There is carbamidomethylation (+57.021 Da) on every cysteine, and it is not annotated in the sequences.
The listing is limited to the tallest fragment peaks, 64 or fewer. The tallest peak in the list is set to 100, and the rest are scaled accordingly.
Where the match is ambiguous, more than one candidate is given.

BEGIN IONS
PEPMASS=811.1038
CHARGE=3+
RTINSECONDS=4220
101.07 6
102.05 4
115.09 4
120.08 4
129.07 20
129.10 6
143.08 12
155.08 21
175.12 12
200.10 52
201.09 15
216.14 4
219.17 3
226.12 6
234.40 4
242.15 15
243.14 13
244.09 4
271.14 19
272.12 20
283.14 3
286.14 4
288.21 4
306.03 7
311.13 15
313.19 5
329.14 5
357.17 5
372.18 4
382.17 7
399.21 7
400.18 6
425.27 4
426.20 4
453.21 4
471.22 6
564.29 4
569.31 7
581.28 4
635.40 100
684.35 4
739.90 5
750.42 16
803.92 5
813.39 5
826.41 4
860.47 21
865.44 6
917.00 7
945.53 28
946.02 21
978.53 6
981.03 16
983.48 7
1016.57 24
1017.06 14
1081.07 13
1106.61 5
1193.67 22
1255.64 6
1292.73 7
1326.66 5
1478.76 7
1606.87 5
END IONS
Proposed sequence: GAAAEAAGILQDAVSKLDDPLHLR
Confidence: 99%
PTMs: none; Calculated mass: 2430.2867 Da; Explained intensity: 75%; Backbone bonds with an ion: 19 of 23; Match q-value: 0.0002; Protein match: Huntingtin-interacting protein 1-related protein (HIP1R, O75146); Protein's organism: Homo sapiens; Observed mass: 2430.290 Da
Marked peaks:
  101.07 a2
  102.05 immonium E
  115.09 internal AA-CO
  129.07 b2
  143.08 internal AA
  175.12 y1
  200.10 b3
  201.09 internal AE
  216.14 internal SK
  242.15 internal LQ
  243.14 a4
  271.14 b4
  272.12 internal AAE
  286.14 internal DAV
  288.21 y2
  313.19 internal AAGI
  329.14 internal EAAG
  357.17 internal LQD
  372.18 a5
  382.17 b5-H2O
  400.18 b5
  425.27 y3
  453.21 b6-H2O
  471.22 b6
  581.28 b8-H2O
  635.40 y5
  739.90 y13++
  750.42 y6
  803.92 y14++
  860.47 y15++
  865.44 y7
  917.00 y16++
  945.53 y17++
  978.53 y8
  981.03 y18++
  1016.57 y19++
  1081.07 y20++
  1193.67 y10
  1292.73 y11
  1606.87 y14

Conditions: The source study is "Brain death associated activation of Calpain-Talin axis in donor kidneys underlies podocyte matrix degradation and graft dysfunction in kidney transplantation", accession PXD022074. The analysed material came from Homo sapiens. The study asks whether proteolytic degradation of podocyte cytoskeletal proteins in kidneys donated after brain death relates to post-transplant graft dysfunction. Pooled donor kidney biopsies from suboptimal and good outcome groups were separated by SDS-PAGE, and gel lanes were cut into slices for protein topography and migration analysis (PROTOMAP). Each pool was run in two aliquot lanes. Sample conditions: run type: fraction series; material: kidney cortex biopsy, pooled; fraction: gel slice 06. Digestion enzyme: trypsin. The data come from Q Exactive HF.